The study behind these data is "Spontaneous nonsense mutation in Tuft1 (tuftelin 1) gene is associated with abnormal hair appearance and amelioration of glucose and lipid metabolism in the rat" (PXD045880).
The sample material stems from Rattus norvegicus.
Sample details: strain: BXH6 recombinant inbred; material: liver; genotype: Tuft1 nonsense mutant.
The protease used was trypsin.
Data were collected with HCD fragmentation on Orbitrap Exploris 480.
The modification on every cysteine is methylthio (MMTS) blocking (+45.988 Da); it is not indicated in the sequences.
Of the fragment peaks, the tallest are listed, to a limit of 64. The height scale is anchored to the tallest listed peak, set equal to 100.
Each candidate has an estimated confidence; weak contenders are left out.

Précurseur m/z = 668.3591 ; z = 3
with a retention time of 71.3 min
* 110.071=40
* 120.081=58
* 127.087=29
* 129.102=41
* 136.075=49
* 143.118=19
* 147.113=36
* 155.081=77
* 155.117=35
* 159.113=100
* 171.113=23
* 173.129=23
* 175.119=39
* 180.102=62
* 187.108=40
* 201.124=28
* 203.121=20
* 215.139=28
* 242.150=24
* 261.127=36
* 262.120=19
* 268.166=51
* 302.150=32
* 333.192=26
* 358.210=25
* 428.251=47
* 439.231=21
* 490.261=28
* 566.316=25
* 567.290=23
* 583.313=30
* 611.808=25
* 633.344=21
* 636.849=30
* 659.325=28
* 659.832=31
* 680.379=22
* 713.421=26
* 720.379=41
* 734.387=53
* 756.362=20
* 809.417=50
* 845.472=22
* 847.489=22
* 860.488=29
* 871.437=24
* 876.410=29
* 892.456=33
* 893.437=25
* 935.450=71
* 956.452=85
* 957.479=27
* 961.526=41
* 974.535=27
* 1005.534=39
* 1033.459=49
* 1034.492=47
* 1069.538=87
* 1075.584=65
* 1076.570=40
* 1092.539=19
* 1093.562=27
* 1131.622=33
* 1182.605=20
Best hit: SVEESAGLVGLQLPHQPGGK
Confidence in the match: probable
Mods: none | Formula: C87H143N25O29 | Intensity explained: 18% | Source protein: Protein FMC1 homolog (Fmc1, Q4G012) | Position in protein: 90-109 | Observed mass: 2002.055 Da | Residues whose order the peaks leave open: S1-V2, E3-V9, G10-L11, Q12-L13, P14-Q16, P17-G19
Peak annotations: imm(H) (110.071) | y1-18 (129.102) | y1 (147.113) | a2 (159.113) | b2 (187.108) | y4 (358.210) | y11^2 (566.316) | y7 (720.379) | y9 (961.526) | y11 (1131.622)